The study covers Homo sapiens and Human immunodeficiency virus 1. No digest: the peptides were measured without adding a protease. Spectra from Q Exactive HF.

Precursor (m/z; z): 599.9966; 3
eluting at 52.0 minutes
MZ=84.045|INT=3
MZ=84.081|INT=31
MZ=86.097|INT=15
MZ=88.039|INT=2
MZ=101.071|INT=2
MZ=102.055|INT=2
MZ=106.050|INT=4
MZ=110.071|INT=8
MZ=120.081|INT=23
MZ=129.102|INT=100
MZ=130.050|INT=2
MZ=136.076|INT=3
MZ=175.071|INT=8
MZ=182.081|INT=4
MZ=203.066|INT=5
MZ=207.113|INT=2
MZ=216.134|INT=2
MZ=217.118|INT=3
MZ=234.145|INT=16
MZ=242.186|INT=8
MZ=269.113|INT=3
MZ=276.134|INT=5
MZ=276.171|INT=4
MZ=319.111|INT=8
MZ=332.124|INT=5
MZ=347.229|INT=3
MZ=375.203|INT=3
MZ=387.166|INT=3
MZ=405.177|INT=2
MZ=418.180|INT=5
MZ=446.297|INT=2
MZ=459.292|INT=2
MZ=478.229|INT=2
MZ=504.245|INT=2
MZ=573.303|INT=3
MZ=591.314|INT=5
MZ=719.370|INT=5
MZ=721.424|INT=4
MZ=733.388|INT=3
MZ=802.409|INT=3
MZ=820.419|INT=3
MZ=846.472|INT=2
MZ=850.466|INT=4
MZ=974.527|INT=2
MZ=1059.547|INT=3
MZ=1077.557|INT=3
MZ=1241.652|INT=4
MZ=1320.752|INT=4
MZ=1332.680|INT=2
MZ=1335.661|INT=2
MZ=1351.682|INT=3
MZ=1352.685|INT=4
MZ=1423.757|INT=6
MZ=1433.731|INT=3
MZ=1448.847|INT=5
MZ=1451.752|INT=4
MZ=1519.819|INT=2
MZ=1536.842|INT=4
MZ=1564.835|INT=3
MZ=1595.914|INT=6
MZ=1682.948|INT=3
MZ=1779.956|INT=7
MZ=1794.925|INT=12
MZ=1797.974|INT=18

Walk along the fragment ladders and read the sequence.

From precursor m/z 599.9966 and charge 3+, the neutral mass comes to 1796.968 Da.

Reading the y ions from the C-terminus, with water plus a proton (19.018) as the start:
y1 106.050: +87.032 = S
y2 234.145: +128.095 = K
y3 347.229: +113.084 = L/I
y4 446.297: +99.068 = V
y6 721.424: +275.127 = a gap that fits F + Q, or K + M(+15.99) (order open)
y7 850.466: +129.042 = E
y ion 1320.752: +470.286 = an unread stretch
y ion 1448.847: +128.095 = K
y ion 1595.914: +147.067 = F
y ion 1682.948: +87.034 = S
Whole peptide (MH+) minus the last y ion: 115.03 = D

Starting from a proton (1.007), the b series reads from the N-terminus:
b2 203.066: +202.059 = a gap that fits A + M, or C + V, or D + S (order open)
b4 478.229: +275.163 = a gap that fits F + K (order open)
b5 591.314: +113.085 = L/I
b6 719.370: +128.056 = Q
b7 820.419: +101.049 = T
b9 1077.557: +257.138 = a gap that fits E + K, or R + T (order open)
b11 1352.685: +275.128 = a gap that fits F + Q, or K + M(+15.99) (order open)
b12 1451.752: +99.067 = V
b13 1564.835: +113.083 = L/I
MH+ less water exceeds the last b ion by 215.13, corresponding to a gap that fits K + S (order open)

b 820.419 plus y 850.466 differs from the neutral mass plus two protons by 128.10 = K

Partial sequence: DSFKLQTKE<275.128>VLKS. L stands for leucine or isoleucine, which have the same mass.

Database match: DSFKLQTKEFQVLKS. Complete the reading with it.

FQ accounts for the 275.128 gap (calc. 275.127).
The peptide's calculated mass is 1796.967 Da.

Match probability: 0.99
Labelled peaks:
84.081 immonium K-NH3
120.081 immonium F
1797.974 precursor+
234.145 y2+
86.097 immonium L/I
175.071 a2+
1423.757 a12+
1595.914 y13+
591.314 b5+
719.370 b6+
332.124 b3-H2O+
203.066 b2+
1448.847 y12+
1451.752 b12+
850.466 y7+
1320.752 y11+
106.050 y1+
1536.842 a13+
1352.685 b11+
721.424 y6+
573.303 b5-H2O+
820.419 b7+
1077.557 b9+
217.118 y2-NH3+
347.229 y3+
1433.731 b12-H2O+
84.045 immonium E-H2O
1682.948 y14+
375.203 int. FQV
387.166 int. EFQ-H2O
1564.835 b13+
1059.547 b9-H2O+
802.409 b7-H2O+
101.071 immonium Q
405.177 int. EFQ
216.134 y2-H2O+
478.229 b4+
88.039 a1+
102.055 immonium E
1335.661 b11-NH3+
446.297 y4+
504.245 int. EFQV